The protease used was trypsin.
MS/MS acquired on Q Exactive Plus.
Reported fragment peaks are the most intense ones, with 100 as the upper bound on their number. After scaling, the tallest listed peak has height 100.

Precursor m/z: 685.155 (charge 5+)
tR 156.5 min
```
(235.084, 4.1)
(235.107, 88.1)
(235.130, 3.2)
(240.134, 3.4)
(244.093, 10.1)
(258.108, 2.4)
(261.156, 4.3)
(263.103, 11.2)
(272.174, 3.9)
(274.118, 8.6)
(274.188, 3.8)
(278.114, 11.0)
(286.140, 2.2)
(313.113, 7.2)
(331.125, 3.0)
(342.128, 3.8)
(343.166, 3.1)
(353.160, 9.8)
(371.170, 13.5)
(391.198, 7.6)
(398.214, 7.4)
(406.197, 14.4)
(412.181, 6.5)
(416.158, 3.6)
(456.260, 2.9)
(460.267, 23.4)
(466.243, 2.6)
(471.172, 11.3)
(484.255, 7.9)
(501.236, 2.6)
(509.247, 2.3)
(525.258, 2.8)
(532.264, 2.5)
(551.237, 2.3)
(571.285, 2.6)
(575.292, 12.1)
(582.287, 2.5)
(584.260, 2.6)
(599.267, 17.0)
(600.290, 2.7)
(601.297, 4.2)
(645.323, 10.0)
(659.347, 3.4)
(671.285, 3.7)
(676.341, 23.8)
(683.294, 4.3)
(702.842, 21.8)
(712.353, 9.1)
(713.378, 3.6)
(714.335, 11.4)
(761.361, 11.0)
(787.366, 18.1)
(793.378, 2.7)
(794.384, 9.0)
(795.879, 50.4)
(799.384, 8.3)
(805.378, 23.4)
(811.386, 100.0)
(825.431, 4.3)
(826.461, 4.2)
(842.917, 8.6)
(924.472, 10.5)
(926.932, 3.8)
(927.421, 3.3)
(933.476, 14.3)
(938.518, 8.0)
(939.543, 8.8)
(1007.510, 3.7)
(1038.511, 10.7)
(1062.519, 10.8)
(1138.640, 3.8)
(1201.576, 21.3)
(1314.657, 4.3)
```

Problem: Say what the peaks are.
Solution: y2 +NK (261.156) | y3 +H (398.214) | y6 +GMQ (714.335) | y7 +P (811.386) | y7++ (406.197) | y8 +L (924.472) | y9 +N (1038.511) | y10 +Y (1201.576) | y10++ (601.297) | y11 +I (1314.657) | y13++ +SW (794.384) | y14++ +P (842.917) | y17++ +ELS (1007.510) | b3 +AVD (286.140) | b5 +QS (501.236) | b6 +V (600.290) | b7 +L (713.378) | b8 +L (826.461) | b9 +L (939.543) | y4-NH3 (509.247) | b6-H2O (582.287) | int DQS-H2O (313.113) | int DQS (331.125) | int PED (342.128) | int PSW-H2O (353.160) | int PSW (371.170) | int IYN (391.198) | int PEDE (471.172) | int PSWI (484.255) | int PGMQH (551.237) | int PEDEL (584.260) | int PEDELS (671.285) | int PSWIYN (761.361)

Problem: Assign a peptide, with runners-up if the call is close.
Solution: AVDQSVLLLKPEDELSPSWIYNLPGMQHNK
P(correct): 99%